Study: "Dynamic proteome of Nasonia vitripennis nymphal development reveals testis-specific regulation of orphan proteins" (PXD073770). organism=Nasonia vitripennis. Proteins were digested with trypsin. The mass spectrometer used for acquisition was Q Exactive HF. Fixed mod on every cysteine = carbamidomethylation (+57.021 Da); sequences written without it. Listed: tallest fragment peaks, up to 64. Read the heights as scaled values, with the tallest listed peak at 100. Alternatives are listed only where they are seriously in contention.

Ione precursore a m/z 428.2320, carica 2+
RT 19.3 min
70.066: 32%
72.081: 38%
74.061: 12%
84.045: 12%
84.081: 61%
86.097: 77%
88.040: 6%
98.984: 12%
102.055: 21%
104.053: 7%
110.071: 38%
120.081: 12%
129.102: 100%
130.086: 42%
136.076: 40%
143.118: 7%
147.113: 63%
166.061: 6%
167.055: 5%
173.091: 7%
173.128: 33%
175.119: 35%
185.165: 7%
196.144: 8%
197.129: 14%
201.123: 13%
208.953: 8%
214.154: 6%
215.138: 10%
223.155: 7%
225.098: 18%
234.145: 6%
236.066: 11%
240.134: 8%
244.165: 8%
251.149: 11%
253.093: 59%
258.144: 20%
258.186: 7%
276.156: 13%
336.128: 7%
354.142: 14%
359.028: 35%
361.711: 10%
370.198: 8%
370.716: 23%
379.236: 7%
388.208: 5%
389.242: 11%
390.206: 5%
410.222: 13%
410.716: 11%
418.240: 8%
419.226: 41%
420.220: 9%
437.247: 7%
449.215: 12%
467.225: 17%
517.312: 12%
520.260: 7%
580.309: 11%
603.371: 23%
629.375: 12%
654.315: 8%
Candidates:
1) DHTLLEK: 0.99
PTMs: none
Precursor error: -0.4 ppm
Bond coverage: 6 of 6
Measured neutral mass: 854.449 Da
Stretches of unproven order: none
Annotation:
m/z 74.061: immonium T
m/z 84.045: immonium E-H2O
m/z 84.081: immonium K-NH3
m/z 86.097: immonium L/I
m/z 88.040: a1+
m/z 102.055: immonium E
m/z 110.071: immonium H
m/z 129.102: y1-H2O+
m/z 130.086: y1-NH3+
m/z 147.113: y1+
m/z 197.129: int(TL-H2O)
m/z 215.138: int(TL)
m/z 225.098: a2+
m/z 253.093: b2+
m/z 258.144: y2-H2O+
m/z 276.156: y2+
m/z 336.128: b3-H2O+
m/z 354.142: b3+
m/z 361.711: y6-H2O++
m/z 370.716: y6++
m/z 389.242: y3+
m/z 419.226: prec-H2O++
m/z 449.215: b4-H2O+
m/z 467.225: b4+
m/z 580.309: b5+
m/z 603.371: y5+